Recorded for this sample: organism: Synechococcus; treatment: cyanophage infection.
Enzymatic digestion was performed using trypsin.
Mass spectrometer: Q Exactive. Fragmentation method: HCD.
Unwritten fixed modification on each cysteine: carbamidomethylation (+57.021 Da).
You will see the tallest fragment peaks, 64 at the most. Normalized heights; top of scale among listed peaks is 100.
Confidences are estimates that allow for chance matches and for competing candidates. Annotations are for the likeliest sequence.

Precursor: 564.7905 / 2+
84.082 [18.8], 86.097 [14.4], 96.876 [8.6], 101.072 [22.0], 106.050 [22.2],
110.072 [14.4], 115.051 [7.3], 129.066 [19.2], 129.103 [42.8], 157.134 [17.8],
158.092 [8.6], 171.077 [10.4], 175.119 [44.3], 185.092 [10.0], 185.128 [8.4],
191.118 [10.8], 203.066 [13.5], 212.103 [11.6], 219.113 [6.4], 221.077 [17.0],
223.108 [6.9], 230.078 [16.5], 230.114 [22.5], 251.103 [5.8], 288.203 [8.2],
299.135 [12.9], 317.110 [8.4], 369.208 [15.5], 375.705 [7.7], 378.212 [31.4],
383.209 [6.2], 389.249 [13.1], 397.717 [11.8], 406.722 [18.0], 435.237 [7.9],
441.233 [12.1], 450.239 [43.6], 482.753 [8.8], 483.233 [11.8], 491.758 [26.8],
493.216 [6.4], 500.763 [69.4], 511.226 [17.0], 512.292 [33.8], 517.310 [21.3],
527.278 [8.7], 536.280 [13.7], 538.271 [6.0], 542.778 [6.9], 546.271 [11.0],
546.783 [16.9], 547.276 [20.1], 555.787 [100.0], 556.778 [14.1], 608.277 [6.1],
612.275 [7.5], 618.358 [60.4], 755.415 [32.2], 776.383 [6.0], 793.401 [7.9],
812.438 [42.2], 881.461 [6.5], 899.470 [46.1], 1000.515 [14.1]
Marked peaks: imm(L/I) = 86.097, a2 = 101.072, imm(H) = 110.072, b2 = 129.066, y1-NH3 = 158.092, y1 = 175.119, b3-H2O = 212.103, b3 = 230.114, y2 = 288.203, b4-H2O = 299.135, y6-H2O(2+) = 369.208, y6(2+) = 378.212, y3 = 389.249, y7-H2O(2+) = 397.717, y7(2+) = 406.722, y8-H2O(2+) = 441.233, y8(2+) = 450.239, a6 = 483.233, y9-H2O(2+) = 491.758, b6-H2O = 493.216, y9(2+) = 500.763, b6 = 511.226, y4 = 517.310, y10-H2O(2+) = 527.278, y10(2+) = 536.280, p-H2O(2+) = 555.787, b7 = 612.275, y5 = 618.358, y6 = 755.415, y7 = 812.438, y8-H2O = 881.461, y8 = 899.470, y9 = 1000.515
Candidates, best first:
1. GATSGHTQTLR [firm, 99%]
Formula: C45H77N17O17 | Calculated monoisotopic mass: 1127.5683 Da | Precursor mass error: -1.7 ppm | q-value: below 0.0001 | Precursor neutral mass: 1127.566 Da